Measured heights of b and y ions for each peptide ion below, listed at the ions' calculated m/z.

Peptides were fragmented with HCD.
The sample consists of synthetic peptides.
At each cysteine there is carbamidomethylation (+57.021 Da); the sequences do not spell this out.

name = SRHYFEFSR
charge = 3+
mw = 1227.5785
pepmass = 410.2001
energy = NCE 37
175.119  37% (y1) / 191.103  14% (b3++) / 244.140  84% (b2) / 262.151  24% (y2) / 272.635  5% (b4++) /
346.169  5% (b5++) / 381.199  100% (b3) / 409.219  51% (y3) / 410.690  1% (b6++) / 538.262  48% (y4) /
544.263  28% (b4) / 685.330  23% (y5) / 691.331  3% (b5) / 820.374  1% (b6) / 848.394  3% (y6)
$$$$

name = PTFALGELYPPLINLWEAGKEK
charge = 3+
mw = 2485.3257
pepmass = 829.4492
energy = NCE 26
147.113  2% (y1) / 199.108  5% (b2) / 276.155  2% (y2) / 346.176  6% (b3) / 417.213  18% (b4) /
461.272  3% (y4) / 480.761  1% (y8++) / 530.297  10% (b5) / 532.309  4% (y5) / 537.783  3% (y9++) /
587.319  3% (b6) / 594.325  3% (y10++) / 661.352  5% (y6) / 699.393  3% (y12++) / 716.361  12% (b7) /
747.919  100% (y13++) / 829.445  100% (b8) / 847.431  12% (y7) / 885.993  4% (y15++) / 950.514  4% (y16++) /
960.515  5% (y8) / 979.025  19% (y17++) / 992.509  21% (b9) / 1035.567  8% (y18++) / 1071.086  3% (y19++) /
1074.558  10% (y9) / 1144.620  6% (y20++) / 1187.642  6% (y10) / 1195.144  2% (y21++) / 1299.698  3% (b12) /
1300.726  3% (y11) / 1397.779  11% (y12) / 1494.832  22% (y13) / 1657.895  1% (y14)
$$$$

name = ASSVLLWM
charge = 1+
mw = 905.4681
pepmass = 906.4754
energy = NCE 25
336.138  45% (y2) / 345.177  34% (b4) / 458.261  100% (b5) / 562.306  17% (y4) / 571.345  89% (b6) /
757.424  61% (b7)
$$$$

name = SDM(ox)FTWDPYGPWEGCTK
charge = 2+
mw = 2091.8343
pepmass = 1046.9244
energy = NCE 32
147.113  2% (y1) / 248.160  5% (y2) / 350.102  30% (b3) / 408.191  4% (y3) / 465.213  23% (y4) /
497.170  7% (b4) / 594.255  14% (y5) / 597.766  2% (y10++) / 598.218  10% (b5) / 780.334  3% (y6) /
784.297  2% (b6) / 877.387  24% (y7) / 899.324  2% (b7) / 934.409  44% (y8) / 1097.472  8% (y9) /
1194.525  100% (y10) / 1309.552  23% (y11) / 1495.631  11% (y12) / 1596.679  6% (y13) / 1743.747  2% (y14)
$$$$